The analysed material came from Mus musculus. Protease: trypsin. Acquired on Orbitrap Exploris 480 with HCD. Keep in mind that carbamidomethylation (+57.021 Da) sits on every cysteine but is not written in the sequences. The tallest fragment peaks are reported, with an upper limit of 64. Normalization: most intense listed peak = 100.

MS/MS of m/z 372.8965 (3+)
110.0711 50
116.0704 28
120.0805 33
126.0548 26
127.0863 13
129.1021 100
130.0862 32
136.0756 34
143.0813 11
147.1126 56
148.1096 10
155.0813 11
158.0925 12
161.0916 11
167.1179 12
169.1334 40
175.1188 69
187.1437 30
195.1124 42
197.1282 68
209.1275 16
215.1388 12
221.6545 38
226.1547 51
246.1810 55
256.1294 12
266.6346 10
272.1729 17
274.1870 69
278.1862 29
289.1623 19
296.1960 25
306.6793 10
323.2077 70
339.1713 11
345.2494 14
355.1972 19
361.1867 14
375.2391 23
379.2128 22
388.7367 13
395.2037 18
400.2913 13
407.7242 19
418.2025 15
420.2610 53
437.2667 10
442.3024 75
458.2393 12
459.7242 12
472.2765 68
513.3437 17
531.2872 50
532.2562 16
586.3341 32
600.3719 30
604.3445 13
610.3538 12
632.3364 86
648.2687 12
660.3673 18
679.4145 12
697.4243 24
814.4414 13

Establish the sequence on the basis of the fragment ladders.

For precursor m/z 372.8965 and charge 3+: neutral mass 1115.668 Da.

Take water plus a proton (19.018) as the start and read the y series from the C-terminus:
y1 147.1126: +128.0948 = K
y2 246.1810: +99.0684 = V
y3 345.2494: +99.0684 = V
y4 442.3024: +97.0530 = P
y5 513.3437: +71.0413 = A
y6 600.3719: +87.0282 = S
y7 697.4243: +97.0524 = P
Last y ion to whole peptide (MH+): 419.25 = a gap that this step does not resolve

b series, reading in from the N-terminus, initial value a proton (1.007):
b2 226.1547: +225.1474 = a gap consistent with K + P
b3 323.2077: +97.0530 = P
b4 420.2610: +97.0533 = P
b6 604.3445: +184.0835 = a gap consistent with P + S

Sequence with mass gaps: [225.1474 Da]PPPSAPVVK.

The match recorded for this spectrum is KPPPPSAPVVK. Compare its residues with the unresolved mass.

KP accounts for the 225.1474 gap (calc. 225.148).
Whole peptide: calculated 1115.670 Da, measured 1115.668.

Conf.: 99%
Assigned peaks: y1-H2O 129.1021, y1-NH3 130.0862, y1 147.1126, b2-NH3 209.1275, y4++ 221.6545, b2 226.1547, y2 246.1810, internal-PSA 256.1294, internal-PVV 296.1960, b3 323.2077, y3 345.2494, internal-SAPV 355.1972, y8-H2O++ 388.7367, b4 420.2610, y9-H2O++ 437.2667, y4 442.3024, y5 513.3437, b6-H2O 586.3341, y6 600.3719, b6 604.3445, y7-H2O 679.4145, y7 697.4243